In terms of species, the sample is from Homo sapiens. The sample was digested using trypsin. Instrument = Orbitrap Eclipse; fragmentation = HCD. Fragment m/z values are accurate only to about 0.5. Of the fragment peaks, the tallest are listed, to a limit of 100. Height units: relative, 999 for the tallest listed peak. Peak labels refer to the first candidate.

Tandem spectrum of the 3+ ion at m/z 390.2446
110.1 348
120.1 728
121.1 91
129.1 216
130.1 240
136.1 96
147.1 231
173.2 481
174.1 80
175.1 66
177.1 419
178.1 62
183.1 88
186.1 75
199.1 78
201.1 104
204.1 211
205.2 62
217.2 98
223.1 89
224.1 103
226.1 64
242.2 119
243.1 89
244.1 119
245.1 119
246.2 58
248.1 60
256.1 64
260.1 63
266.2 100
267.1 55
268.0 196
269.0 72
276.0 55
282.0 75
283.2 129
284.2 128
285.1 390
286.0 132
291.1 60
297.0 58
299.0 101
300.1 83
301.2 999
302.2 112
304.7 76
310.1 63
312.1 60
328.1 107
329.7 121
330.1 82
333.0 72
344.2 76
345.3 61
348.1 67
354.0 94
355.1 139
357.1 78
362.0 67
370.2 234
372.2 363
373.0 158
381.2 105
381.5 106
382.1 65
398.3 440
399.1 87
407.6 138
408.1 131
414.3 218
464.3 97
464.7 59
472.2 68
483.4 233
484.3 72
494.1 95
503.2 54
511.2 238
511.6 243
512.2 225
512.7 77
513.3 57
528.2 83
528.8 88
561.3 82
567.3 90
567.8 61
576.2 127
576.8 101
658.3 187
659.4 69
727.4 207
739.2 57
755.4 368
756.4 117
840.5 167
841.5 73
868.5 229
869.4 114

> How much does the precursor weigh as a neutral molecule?
The m/z less the proton mass (1.00728), all multiplied by 3, is 1167.712 Da.

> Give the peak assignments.
ion	m/z
imm(F)	120.1
y1-H2O	129.1
y1-NH3	130.1
y1	147.1
y2-H2O	186.1
y2	204.1
b4^2	256.1
y3-H2O	283.2
b2	285.1
y3	301.2
b5^2	304.7
y6^2	329.7
b3-NH3	381.2
b3	398.3
b3 isotope	399.1
y4	414.3
b8^2	483.4
y5	561.3
y6	658.3
y6 isotope	659.4
b6	755.4
b6 isotope	756.4
b7	868.5
b7 isotope	869.4

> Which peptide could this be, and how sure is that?
QRIIPFLPGK - secure

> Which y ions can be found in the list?
y1, y2, y3, y4, y5 and y6.